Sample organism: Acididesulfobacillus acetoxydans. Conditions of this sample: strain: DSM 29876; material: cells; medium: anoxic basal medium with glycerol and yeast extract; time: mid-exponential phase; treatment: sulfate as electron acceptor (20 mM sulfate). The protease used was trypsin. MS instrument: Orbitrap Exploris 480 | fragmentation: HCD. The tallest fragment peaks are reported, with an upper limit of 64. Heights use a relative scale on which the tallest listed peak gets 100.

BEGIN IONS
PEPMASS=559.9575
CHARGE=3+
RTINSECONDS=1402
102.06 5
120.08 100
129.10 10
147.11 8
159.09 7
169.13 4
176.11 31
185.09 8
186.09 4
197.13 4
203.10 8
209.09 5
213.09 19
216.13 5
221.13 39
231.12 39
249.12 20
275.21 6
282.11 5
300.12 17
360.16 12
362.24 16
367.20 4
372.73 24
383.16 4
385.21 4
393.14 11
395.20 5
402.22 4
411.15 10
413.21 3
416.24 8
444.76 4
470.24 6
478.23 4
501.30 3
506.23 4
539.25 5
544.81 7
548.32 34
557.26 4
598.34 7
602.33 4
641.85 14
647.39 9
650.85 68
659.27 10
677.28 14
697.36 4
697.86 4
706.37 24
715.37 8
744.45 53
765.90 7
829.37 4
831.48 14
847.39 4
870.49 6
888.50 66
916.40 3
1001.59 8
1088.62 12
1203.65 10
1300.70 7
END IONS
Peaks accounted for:
147.11 y1
275.21 y2
362.24 y3
548.32 y4
647.39 y5
744.45 y6
372.73 y6^2
831.48 y7
416.24 y7^2
888.50 y8
444.76 y8^2
1001.59 y9
501.30 y9^2
1088.62 y10
544.81 y10^2
1203.65 y11
602.33 y11^2
1300.70 y12
650.85 y12^2
715.37 y13^2
765.90 y14^2
249.12 b2
677.28 b6
847.39 b8
129.10 y1-18
870.49 y8-18
641.85 y12-18^2
706.37 y13-18^2
231.12 b2-18
360.16 b3-18
659.27 b6-18
829.37 b8-18
916.40 b9-18
221.13 a2
169.13 internal PV-28
185.09 internal SP
197.13 internal PV
213.09 internal PD
216.13 internal SK
282.11 internal PDS-18
300.12 internal PDS
402.22 internal WSK
413.21 internal PDSL
470.24 internal SPVW
557.26 internal PDSLGS
598.34 internal PVWSK
102.06 immonium E
120.08 immonium F
159.09 immonium W
Rank 1: FTEPDSLGSPVWSKK
Chance of being right: 99%
Mods: none; Calculated mass: 1676.8410 Da; Precursor error: +5.8 ppm; Bonds covered: 14 of 14; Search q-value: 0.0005; Source protein: Adenylyl-sulfate reductase (DEACI_0464, A0A8S0Y1R2); Location: 130-144; Protein's organism: Acididesulfobacillus acetoxydans; Precursor neutral mass: 1676.851 Da; Peptide ends: one end was not made by the enzyme